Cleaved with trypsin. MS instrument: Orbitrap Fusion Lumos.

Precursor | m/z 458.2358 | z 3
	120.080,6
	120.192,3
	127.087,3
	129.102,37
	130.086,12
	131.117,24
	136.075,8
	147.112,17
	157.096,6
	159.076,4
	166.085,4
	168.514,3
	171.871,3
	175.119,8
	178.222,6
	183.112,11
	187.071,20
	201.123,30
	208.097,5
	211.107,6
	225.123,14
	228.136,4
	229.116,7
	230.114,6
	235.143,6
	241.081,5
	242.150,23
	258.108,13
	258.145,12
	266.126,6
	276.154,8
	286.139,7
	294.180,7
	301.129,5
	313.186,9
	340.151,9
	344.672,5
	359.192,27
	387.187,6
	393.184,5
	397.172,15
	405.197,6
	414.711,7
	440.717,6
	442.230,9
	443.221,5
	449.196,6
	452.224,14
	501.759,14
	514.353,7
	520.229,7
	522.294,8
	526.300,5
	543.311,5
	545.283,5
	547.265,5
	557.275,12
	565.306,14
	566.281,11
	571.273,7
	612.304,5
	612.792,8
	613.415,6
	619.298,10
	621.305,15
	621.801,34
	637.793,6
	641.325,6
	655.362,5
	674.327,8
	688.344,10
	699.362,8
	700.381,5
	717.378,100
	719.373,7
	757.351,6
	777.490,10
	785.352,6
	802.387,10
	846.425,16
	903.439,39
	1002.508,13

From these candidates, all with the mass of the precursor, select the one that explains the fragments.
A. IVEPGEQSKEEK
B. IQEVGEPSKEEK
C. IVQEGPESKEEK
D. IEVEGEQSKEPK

The peptide is IQEVGEPSKEEK (B). Matching the b and y ions to the spectrum gives 3 for A, 12 for B, 6 for C and 2 for D.

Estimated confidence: firm
Peak assignments:
y1-H2O: 129.102
y1-NH3: 130.086
y1: 147.112
int VG: 157.096
int GE-CO: 159.076
int GE: 187.071
int EV-CO: 201.123
int EV-H2O: 211.107
b2-NH3: 225.123
int EV: 229.116
int QE-CO: 230.114
b2: 242.150
int QE: 258.108
y2-H2O: 258.145
y2: 276.154
int EVG: 286.139
int PSK: 313.186
y6^2+: 359.192
y3-H2O: 387.187
y3: 405.197
y7-H2O^2+: 414.711
int EPSK: 442.230
y8-H2O^2+: 443.221
y8^2+: 452.224
y9^2+: 501.759
y10-H2O^2+: 557.275
y10^2+: 566.281
int PSKEE: 571.273
y11-H2O^2+: 621.305
y11-NH3^2+: 621.801
y6-H2O: 699.362
y6: 717.378
y7: 846.425
y8: 903.439
y9: 1002.508